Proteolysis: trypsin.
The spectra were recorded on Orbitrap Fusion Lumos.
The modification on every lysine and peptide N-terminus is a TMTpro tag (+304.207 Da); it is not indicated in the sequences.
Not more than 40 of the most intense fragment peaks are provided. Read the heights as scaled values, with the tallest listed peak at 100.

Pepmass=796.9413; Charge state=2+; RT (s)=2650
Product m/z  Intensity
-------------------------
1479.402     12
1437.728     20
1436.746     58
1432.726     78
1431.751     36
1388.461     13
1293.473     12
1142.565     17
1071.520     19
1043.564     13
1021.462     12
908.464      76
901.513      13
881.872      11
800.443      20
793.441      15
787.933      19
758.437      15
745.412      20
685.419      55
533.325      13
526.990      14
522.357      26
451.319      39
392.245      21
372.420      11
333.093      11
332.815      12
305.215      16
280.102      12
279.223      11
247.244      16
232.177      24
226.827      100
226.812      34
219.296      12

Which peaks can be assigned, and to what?
451.319: y1
522.357: y2
685.419: y3
800.443: y4
1043.564: y7
392.245: b1
793.441: b6
908.464: b7
1071.520: b8
1142.565: b9
787.933: parent-H2O²⁺
305.215: cleaved tag

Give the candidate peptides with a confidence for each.
SGTGSVDYAK
Match confidence: firm, 99%

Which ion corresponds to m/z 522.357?
At m/z 522.357: y2, corresponding to the last 2 residues (AK), charge 1+.